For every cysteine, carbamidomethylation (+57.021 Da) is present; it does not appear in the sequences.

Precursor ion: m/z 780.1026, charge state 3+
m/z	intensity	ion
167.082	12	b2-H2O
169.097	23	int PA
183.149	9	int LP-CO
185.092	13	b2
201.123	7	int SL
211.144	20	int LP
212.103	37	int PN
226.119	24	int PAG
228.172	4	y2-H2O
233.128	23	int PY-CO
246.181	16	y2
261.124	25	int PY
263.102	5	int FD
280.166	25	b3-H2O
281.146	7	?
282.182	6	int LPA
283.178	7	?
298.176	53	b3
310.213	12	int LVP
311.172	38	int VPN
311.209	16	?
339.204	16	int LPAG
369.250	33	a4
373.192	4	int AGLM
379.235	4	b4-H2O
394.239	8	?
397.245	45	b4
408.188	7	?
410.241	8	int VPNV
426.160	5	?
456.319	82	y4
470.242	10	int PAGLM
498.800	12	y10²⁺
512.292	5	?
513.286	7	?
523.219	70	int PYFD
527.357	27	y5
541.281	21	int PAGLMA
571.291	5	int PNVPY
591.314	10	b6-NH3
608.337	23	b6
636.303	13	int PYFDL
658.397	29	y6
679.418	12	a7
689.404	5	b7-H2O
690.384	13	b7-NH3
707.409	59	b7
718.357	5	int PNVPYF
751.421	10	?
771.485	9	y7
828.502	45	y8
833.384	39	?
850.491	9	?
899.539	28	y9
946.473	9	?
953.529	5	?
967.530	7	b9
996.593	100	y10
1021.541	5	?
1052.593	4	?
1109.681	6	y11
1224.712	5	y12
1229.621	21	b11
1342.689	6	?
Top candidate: PSLVPNVPYFDLPAGLMAPLVK 99%
Mass error: +2.3 ppm
Protein: Calcium homeostasis endoplasmic reticulum protein (CHERP, Q8IWX8)
Location: 639-660
Precursor neutral mass: 2337.286 Da
Order not shown by the fragments: P1-S2, P5-N6, P8-Y9, P19-L20, V21-K22

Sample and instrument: Taxonomy: Homo sapiens. Conditions of this sample: material: cell line; strain: OVCAR5. Fragmentation | HCD.